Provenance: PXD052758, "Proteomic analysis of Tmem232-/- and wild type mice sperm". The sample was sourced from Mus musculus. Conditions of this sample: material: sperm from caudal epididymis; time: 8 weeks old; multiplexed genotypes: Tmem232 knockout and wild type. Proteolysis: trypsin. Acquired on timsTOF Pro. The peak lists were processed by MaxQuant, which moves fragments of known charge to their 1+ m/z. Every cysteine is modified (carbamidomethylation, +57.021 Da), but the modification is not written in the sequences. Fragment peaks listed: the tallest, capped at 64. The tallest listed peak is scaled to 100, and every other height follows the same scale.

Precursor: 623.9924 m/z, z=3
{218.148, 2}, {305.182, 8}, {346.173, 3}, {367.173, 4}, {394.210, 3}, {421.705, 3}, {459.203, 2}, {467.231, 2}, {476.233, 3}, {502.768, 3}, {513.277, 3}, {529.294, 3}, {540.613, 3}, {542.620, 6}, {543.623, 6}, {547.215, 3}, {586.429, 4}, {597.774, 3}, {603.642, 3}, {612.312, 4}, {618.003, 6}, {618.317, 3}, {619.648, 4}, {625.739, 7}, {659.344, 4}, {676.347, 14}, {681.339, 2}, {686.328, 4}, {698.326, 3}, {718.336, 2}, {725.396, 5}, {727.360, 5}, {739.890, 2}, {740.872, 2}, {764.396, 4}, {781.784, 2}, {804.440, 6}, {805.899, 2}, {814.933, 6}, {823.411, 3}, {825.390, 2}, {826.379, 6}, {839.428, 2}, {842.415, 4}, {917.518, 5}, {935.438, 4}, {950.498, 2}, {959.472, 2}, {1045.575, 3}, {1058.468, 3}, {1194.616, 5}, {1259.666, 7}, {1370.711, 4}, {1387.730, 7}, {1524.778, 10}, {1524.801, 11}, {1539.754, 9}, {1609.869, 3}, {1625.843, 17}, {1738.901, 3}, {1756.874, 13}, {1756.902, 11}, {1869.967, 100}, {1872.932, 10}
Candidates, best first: {"IMTHQVDQLKEEISAK": "99%"}
Modified residues: none; Formula: C80H136N22O27S; Calculated monoisotopic mass: 1868.9666 Da; Mass error: -6.0 ppm; Share of listed intensity explained: 59%; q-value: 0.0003; Protein: Cilia- and flagella-associated protein 58 (Cfap58, B2RW38); Residues: 521-536; Taxon: Mus musculus; Precursor neutral mass: 1868.955 Da
Peak identities: 1869.967 precursor; 1625.843 y14; 676.347 y6; 1756.902 y15; 1524.801 y13; 305.182 y3; 1387.730 y12; 1259.666 y11; 804.440 y7; 542.620 y14+++; 618.003 precursor-H2O+++; 917.518 y8; 1194.616 b10; 935.438 b8-H2O; 1370.711 y12-NH3; 1045.575 y9; 618.317 precursor-NH3+++; 1738.901 y15-H2O; 346.173 b3; 529.294 y5-H2O; 394.210 y7-NH3++; 459.203 int(EEIS); 825.390 b7; 718.336 b12-NH3++; 218.148 y2